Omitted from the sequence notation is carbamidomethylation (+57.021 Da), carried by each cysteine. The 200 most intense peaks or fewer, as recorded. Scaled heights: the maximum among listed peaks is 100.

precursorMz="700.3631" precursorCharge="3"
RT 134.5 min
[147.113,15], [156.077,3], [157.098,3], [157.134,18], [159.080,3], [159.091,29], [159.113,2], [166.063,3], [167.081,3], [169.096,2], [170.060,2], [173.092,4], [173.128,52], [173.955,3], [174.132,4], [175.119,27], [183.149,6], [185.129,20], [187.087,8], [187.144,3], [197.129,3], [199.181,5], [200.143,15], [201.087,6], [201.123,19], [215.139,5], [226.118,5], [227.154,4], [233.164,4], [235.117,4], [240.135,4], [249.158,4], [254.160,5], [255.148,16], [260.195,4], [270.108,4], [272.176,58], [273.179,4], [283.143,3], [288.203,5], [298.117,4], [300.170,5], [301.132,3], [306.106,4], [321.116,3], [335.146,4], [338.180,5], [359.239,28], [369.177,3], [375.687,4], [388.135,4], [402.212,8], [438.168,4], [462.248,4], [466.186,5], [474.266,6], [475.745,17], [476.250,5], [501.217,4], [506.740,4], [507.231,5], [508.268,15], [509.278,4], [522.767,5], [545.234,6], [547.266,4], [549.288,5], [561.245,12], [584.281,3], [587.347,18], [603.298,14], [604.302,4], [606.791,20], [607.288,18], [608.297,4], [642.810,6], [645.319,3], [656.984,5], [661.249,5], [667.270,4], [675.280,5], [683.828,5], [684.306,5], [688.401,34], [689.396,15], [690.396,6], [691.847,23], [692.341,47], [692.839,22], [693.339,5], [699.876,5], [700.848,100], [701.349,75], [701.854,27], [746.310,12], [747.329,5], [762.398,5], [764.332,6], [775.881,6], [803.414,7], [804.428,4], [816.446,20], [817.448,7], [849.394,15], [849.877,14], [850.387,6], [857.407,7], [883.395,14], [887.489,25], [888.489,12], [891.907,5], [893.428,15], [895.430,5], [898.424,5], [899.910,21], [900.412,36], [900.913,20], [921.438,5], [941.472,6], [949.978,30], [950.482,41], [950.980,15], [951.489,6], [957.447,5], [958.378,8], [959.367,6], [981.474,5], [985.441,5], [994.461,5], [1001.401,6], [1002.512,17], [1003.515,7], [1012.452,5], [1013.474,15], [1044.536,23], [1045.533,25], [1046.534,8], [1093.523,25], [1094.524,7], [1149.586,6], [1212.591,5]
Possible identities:
#1 SLPRPHDFFDAQTLDAIR - 0.99
Mass error: +3.8 ppm
Cleavages seen: 12 of 17
Source protein: Zinc finger protein AEBP2 (AEBP2, Q6ZN18)
Fragment assignments: 173.128 [a2]; 174.132 [a2 isotope]; 175.119 [y1]; 201.123 [b2]; 288.203 [y2]; 359.239 [y3]; 402.212 [b7++]; 474.266 [y4]; 475.745 [b8++]; 476.250 [b8++ isotope]; 549.288 [b9++]; 587.347 [y5]; 603.298 [int. PRPHD]; 604.302 [int. PRPHD isotope]; 606.791 [b10++]; 607.288 [b10++ isotope]; 688.401 [y6]; 803.414 [b7]; 816.446 [y7]; 817.448 [y7 isotope]; 887.489 [y8]; 888.489 [y8 isotope]; 941.472 [y16-NH3++]; 949.978 [y16++]; 950.482 [b8]; 951.489 [b8 isotope]; 1002.512 [y9]; 1003.515 [y9 isotope]; 1149.586 [y10]; 1212.591 [b10]

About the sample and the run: Sample: Homo sapiens. Digest: trypsin. Fragmentation used: HCD.